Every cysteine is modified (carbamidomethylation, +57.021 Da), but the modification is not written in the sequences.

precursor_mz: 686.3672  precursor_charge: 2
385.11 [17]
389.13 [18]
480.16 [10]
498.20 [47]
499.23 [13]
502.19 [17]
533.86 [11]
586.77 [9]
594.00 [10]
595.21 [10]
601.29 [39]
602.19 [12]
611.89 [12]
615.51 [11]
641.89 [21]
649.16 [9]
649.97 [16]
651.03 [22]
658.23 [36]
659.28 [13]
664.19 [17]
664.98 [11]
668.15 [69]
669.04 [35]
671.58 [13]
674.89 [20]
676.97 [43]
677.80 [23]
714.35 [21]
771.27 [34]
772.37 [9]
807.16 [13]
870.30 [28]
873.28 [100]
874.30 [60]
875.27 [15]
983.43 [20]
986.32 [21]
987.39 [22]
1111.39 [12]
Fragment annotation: 658.23 (y5+) | 771.27 (y6+) | 870.30 (y7+) | 983.43 (y8+) | 389.13 (b4+) | 502.19 (b5+) | 714.35 (b7+) | 601.29 (b6+ or y4+) | 676.97 (precursor-H2O++) | 659.28 (y5+ isotope) | 772.37 (y6+ isotope)
Best candidate: [Delta:H(2)C(2)]-YAGALVLGQYYK
Probability: 85%
Precursor error: -2.6 ppm; Matched intensity: 29%

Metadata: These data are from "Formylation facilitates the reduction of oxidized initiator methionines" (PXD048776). The sample under study is from Escherichia coli. Proteins were subjected to digestion with trypsin. Method used for fragmentation: CID. Fragment masses are of low resolution, good to about 0.5 m/z.